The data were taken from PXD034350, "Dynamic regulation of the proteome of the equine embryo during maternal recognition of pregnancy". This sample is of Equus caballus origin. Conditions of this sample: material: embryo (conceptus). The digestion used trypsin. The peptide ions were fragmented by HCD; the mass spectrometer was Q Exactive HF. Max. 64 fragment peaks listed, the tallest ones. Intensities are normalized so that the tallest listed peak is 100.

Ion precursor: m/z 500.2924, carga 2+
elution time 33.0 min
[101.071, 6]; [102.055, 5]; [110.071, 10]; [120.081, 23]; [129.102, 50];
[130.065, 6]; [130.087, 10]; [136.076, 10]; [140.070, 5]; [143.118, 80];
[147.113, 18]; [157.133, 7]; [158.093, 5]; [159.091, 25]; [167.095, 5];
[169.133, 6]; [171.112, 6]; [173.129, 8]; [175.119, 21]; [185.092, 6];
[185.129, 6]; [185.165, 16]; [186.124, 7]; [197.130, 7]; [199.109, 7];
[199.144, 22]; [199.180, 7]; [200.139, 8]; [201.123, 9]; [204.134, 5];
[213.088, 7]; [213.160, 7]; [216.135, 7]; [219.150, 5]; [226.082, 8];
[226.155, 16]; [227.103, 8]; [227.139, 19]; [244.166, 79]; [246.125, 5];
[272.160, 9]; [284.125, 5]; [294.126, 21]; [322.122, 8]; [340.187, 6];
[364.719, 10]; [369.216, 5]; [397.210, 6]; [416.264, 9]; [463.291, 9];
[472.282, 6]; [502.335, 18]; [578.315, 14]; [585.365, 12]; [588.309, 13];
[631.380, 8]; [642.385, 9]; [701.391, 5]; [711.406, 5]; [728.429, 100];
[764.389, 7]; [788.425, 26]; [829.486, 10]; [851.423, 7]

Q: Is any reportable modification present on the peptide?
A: Yes: carbamidomethylation on the N-terminus.

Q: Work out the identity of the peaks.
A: y1 = 175.119, y4 = 502.335, y5 = 631.380, y6 = 728.429, y6++ = 364.719, y7 = 829.486, b1 = 171.112, b2 = 272.160, b3 = 369.216, y1-NH3 = 158.093, y6-NH3 = 711.406, a1 = 143.118, a2 = 244.166, internal PEL = 340.187, immonium E = 102.055

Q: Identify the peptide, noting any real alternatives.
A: [+57.0215]-ITPELLTR [0.85]

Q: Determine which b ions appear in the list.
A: b1, b2 and b3.